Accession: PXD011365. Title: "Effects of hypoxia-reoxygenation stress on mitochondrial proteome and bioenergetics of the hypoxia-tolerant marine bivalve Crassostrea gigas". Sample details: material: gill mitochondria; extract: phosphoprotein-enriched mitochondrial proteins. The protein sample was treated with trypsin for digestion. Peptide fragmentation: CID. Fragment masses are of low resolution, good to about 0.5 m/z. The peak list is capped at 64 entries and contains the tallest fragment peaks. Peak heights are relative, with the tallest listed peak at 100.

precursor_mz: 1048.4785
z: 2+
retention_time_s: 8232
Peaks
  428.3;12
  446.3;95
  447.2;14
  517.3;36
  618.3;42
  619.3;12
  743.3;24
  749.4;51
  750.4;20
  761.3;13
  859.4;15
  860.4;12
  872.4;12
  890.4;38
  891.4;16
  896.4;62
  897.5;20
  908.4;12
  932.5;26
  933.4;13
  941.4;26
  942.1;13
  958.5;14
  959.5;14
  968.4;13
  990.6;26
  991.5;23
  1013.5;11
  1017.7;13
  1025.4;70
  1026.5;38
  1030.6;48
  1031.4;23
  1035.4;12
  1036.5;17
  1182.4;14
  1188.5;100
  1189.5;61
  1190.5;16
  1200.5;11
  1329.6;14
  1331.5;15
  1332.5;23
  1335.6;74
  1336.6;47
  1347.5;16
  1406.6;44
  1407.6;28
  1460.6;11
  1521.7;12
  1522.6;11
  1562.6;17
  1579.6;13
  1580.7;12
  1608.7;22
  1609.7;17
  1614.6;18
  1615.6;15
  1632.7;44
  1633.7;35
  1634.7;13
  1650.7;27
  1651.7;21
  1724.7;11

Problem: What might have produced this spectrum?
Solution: TLGTDSDAFYEFMTAPTTK
Reliability: 99%
Next best: n/a

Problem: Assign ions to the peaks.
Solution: {"428.3": "y4-H2O", "446.3": "y4", "447.2": "y4 iso1", "517.3": "y5", "618.3": "y6", "619.3": "y6 iso1", "743.3": "b8-H2O", "749.4": "y7", "750.4": "y7 iso1", "761.3": "b8", "890.4": "b9-H2O", "891.4": "b9-H2O iso1", "896.4": "y8", "897.5": "y8 iso1", "908.4": "b9", "932.5": "y17-H2O^2", "941.4": "y17^2", "1025.4": "y9", "1026.5": "y9 iso1", "1182.4": "b11-H2O", "1188.5": "y10", "1189.5": "y10 iso1", "1200.5": "b11", "1329.6": "b12-H2O", "1335.6": "y11", "1336.6": "y11 iso1", "1347.5": "b12", "1406.6": "y12", "1407.6": "y12 iso1", "1460.6": "b13-H2O", "1521.7": "y13", "1522.6": "y13 iso1", "1579.6": "b14", "1580.7": "b14 iso1", "1608.7": "y14", "1609.7": "y14 iso1", "1632.7": "b15-H2O", "1633.7": "b15-H2O iso1", "1650.7": "b15", "1651.7": "b15 iso1"}

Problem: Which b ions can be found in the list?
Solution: b8, b9, b11, b12, b14 and b15.

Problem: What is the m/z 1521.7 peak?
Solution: The ion y13 accounts for m/z 1521.7: the last 13 residues (DAFYEFMTAPTTK), charge 1+.

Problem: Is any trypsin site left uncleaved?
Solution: Count: 0.

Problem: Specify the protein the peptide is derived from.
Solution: Pyridine nucleotide-disulfide oxidoreductase domain-containing protein 2 (A0A8W8IF88), residues 216 to 234; number of other genes with the same peptide: 1.